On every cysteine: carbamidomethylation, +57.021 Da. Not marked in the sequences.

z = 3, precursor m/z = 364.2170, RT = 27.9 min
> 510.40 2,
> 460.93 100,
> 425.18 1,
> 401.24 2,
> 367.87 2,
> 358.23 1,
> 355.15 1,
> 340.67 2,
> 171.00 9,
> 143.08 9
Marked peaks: {"y6(2+)": 367.87, "y8(2+) +GE": 460.93, "b2 +AV": 171.00, "a2": 143.08}
Likeliest peptide: AVGEPLVHIR
Certainty: 90%
Chemical formula: C49H83N15O13; Calculated monoisotopic mass: 1089.6295 Da; Explained intensity: 93%; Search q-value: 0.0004; Observed mass: 1089.629 Da; Residues the ladder does not order: A1-V2, G3-E4, P5-R10

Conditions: Experimental condition: run type: standard; material: synthetic tryptic peptide pool. MS/MS on Orbitrap Fusion ETD, fragmentation by CID. Fragment tolerance: 0.5 m/z. Origin: chemical peptide synthesis.